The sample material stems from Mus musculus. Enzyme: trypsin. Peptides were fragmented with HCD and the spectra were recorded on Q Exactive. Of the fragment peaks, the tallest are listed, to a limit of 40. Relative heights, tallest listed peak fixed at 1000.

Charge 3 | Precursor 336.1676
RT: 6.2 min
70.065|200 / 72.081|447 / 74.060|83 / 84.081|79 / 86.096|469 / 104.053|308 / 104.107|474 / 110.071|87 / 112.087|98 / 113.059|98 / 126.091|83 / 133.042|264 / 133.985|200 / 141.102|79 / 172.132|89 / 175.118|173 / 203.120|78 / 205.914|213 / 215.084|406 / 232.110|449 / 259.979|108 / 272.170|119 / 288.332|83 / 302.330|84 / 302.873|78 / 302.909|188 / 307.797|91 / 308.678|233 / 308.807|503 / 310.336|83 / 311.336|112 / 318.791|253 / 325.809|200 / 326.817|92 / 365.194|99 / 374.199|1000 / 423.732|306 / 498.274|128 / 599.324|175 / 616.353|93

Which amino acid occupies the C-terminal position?
R, that is, arginine.

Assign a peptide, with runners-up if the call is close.
- C[Carbamidomethyl]VMTSRPR - almost certain

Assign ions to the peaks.
imm(P)	70.065
imm(V)	72.081
imm(T)	74.060
imm(M)	104.053
imm(R-NH3)	112.087
a1	133.042
y1	175.118
a2	232.110
y2	272.170
y5(2+)	308.678
y6-H2O(2+)	365.194
y6(2+)	374.199
y7(2+)	423.732
y4-NH3	498.274
y5-NH3	599.324
y5	616.353

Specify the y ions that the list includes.
y1, y2, y5, y6 and y7.

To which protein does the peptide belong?
Small ribosomal subunit protein uS14m (Mrps14, Q9CR88), residues 91 to 98.